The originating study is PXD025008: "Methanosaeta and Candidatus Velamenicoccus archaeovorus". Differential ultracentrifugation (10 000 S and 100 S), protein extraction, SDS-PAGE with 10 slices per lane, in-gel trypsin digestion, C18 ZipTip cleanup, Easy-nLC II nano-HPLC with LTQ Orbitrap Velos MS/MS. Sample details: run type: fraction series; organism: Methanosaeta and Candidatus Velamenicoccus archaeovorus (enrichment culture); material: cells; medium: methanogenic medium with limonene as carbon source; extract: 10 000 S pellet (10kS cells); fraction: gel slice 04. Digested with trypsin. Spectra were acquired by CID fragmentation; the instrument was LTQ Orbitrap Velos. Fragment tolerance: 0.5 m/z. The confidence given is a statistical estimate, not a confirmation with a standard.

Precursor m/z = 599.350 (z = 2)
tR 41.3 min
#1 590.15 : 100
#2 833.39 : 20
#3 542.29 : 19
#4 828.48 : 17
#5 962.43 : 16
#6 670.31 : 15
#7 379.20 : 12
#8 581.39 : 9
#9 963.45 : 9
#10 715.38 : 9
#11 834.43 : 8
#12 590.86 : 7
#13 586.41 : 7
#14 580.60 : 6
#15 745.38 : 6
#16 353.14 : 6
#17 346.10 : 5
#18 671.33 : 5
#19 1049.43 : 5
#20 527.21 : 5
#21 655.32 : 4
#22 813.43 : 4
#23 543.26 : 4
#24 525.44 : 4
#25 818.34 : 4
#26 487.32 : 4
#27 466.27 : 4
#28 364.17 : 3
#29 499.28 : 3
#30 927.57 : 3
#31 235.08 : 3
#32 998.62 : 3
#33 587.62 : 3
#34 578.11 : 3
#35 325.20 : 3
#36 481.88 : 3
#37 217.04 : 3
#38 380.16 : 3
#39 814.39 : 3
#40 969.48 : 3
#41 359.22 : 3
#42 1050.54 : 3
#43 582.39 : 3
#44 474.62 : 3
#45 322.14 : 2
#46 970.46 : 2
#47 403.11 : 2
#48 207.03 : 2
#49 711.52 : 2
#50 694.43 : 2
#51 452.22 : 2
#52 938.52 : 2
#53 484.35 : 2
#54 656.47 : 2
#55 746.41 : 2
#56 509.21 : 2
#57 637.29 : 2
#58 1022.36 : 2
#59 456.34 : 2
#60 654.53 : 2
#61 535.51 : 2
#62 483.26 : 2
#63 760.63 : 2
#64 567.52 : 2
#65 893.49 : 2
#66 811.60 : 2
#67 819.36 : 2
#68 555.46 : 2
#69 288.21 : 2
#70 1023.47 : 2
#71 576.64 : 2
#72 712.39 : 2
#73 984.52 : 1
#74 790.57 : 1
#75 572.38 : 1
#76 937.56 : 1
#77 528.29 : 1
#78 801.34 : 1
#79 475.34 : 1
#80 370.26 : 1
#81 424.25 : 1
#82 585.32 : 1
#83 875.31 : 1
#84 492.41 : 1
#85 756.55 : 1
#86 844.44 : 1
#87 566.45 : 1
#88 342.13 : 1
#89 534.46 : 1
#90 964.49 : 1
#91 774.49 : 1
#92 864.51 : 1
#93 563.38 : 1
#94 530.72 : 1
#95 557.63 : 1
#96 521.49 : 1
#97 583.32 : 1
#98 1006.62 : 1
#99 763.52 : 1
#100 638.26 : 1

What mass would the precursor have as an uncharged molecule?
The expression (m/z − 1.00728) × 2 evaluates to 1196.685 Da.

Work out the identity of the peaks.
359.22 y3, 487.32 y4, 586.41 y5, 715.38 y6, 828.48 y7, 927.57 y8, 998.62 y9, 711.52 b7, 353.14 b4-NH3, 466.27 b5-NH3, 694.43 b7-NH3, 590.15 prec-H2O++

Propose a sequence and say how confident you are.
QAAVLEVQALR [very strong]